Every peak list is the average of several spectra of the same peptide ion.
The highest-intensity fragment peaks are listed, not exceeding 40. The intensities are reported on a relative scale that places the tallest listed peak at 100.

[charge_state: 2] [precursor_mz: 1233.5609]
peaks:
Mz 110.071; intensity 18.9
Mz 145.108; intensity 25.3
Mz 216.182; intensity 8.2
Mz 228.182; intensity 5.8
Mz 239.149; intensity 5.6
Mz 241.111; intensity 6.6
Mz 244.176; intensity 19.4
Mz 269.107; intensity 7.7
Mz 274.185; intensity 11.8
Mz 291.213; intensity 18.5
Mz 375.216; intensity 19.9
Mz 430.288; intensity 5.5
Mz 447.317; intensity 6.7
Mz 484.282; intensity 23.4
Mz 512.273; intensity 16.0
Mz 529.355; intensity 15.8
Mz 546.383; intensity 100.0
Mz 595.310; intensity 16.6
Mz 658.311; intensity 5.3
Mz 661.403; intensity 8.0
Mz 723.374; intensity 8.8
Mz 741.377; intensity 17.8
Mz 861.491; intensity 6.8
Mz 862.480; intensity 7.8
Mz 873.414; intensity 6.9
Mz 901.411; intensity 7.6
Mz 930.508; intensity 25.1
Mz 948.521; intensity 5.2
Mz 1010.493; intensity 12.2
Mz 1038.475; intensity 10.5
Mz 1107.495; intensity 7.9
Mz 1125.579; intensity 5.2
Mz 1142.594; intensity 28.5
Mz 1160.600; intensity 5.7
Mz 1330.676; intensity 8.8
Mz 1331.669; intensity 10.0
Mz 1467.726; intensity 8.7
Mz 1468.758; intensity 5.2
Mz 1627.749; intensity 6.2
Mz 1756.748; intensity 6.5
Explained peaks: y1 291.213, y2 447.317, y3 546.383, y4 661.403, y6 861.491, y7 948.521, y9 1160.600, b1 244.176, b2 375.216, b3 512.273, b5 741.377, b6 901.411, b7 1038.475, y1-NH3 274.185, y2-NH3 430.288, y3-NH3 529.355, y7-H2O 930.508, y9-H2O 1142.594, y11-H3PO4 1330.676, y12-H3PO4 1467.726, y13-H3PO4 1627.749, b4-H2O 595.310, b5-H2O 723.374, b8-H2O 1107.495, a1 216.182, a3 484.282, a6 873.414, MH-CO internal 241.111, MH internal 269.107, imm(H) 110.071, cleaved tag 145.108, y11-H3PO4 13C 1331.669
Top hit: (+144.10)-VMHTQC(+57.02)HST(+79.97)PDSAEDVRK(+144.10)
Reliability: 0.50
Not ruled out: (+144.10)-VMHTQC(+57.02)HS(+79.97)TPDSAEDVRK(+144.10) (0.35); (+144.10)-VMHTQC(+57.02)HSTPDS(+79.97)AEDVRK(+144.10) (0.10)
The peaks do not settle the modification site.
Protein: Alpha-2-HS-glycoprotein (Ahsg, P29699) | Location: 127-144 | Species: Mus musculus

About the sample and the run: In terms of species, the sample is from Mus musculus. The method of fragmentation was HCD.